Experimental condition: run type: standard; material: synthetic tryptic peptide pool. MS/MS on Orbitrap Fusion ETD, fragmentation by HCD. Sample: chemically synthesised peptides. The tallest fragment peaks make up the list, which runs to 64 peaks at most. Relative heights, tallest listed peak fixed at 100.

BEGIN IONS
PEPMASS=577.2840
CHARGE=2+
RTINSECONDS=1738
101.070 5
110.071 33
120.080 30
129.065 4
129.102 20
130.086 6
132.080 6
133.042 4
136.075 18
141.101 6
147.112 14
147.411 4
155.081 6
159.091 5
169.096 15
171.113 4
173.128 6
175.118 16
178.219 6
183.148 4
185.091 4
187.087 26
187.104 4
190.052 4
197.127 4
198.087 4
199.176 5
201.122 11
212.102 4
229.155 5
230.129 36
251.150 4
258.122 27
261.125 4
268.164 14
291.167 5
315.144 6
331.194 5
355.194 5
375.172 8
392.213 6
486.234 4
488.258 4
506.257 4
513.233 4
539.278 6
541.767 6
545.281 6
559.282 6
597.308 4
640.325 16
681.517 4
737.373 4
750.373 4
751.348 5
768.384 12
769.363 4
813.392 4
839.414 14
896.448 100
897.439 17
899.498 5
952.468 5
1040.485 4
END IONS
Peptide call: AWGAQTFTSGK
P(correct): 0.99
Other contenders: none
Molecular formula: C52H76N14O16 | Cleavages seen: 9 of 10 | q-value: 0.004 | Peptide ends: one end was not made by the enzyme | Order not fixed by the main ion series: S9-G10
Fragment matches: Q immonium (101.07); F immonium (120.08); internal GA (129.07); y(1)-H2O (129.10); y(1)-NH3 (130.09); y(1) (147.11); W immonium (159.09); y(2)-NH3 (187.10); a(2) (230.13); b(2) (258.12); y(3) (291.17); b(3) (315.14); y(4) (392.21); y(5) (539.28); y(10)++ (541.77); y(6) (640.33); y(7)-H2O (750.37); y(7)-NH3 (751.35); y(7) (768.38); y(8) (839.41); y(9) (896.45); y(9) M+1 (897.44)